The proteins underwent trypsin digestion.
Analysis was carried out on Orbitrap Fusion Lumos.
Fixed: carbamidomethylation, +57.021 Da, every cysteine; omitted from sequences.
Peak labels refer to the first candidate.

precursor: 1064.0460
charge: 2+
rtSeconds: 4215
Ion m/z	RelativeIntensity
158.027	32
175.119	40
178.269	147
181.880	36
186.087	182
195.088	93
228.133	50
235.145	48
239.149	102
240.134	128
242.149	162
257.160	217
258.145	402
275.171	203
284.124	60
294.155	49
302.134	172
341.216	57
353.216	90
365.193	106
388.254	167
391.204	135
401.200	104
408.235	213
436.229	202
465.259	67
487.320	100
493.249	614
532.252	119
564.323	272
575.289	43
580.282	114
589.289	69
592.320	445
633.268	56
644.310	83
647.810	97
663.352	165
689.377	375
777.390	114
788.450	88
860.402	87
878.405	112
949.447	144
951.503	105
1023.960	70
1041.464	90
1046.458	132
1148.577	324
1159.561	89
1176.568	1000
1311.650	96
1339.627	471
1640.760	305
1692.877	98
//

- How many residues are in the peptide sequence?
  Its length is 20 residues.

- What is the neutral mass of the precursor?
  The m/z less the proton mass (1.00728), all multiplied by 2, is 2126.077 Da.

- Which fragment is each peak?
  y2 +QK = 275.17, y3 +I = 388.25, y4 +V = 487.32, y6 +SD = 689.38, y7 +V = 788.45, y8 +Y = 951.50, b2 +AN = 186.09, b4 +LH = 436.23, b5 +G = 493.25, b6 +V = 592.32, b7 +A = 663.35, b8 +N = 777.39, b10 +GD = 949.45, b11^2+ +N = 532.25, b12 +L = 1176.57, b13 +Y = 1339.63, b16 +VSD = 1640.76, y2-H2O = 257.16, y2-NH3 = 258.15, b6-NH3 = 575.29, b11-NH3 = 1046.46, b12-NH3 = 1159.56, b12-NH3^2+ = 580.28, a4 = 408.24, a6 = 564.32, a12 = 1148.58, int HG = 195.09, int NL = 228.13, int IQ = 242.15, int VSD-H2O = 284.12, int HGV = 294.16, int VSD = 302.13, int VIQ = 341.22, int NLH = 365.19, int VSDV = 401.20

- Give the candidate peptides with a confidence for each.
  ANLHGVANGDNLYVSDVIQK (99%)

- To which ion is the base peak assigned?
  That's b12 at m/z 1176.568, in other words the first 12 residues (ANLHGVANGDNL), charge 1+.

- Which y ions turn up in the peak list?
  y2, y3, y4, y6, y7 and y8.

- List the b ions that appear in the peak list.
  b2, b4, b5, b6, b7, b8, b10, b11, b12, b13 and b16.

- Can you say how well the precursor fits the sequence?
  Calc. m/z 1064.0451, error +0.9 ppm.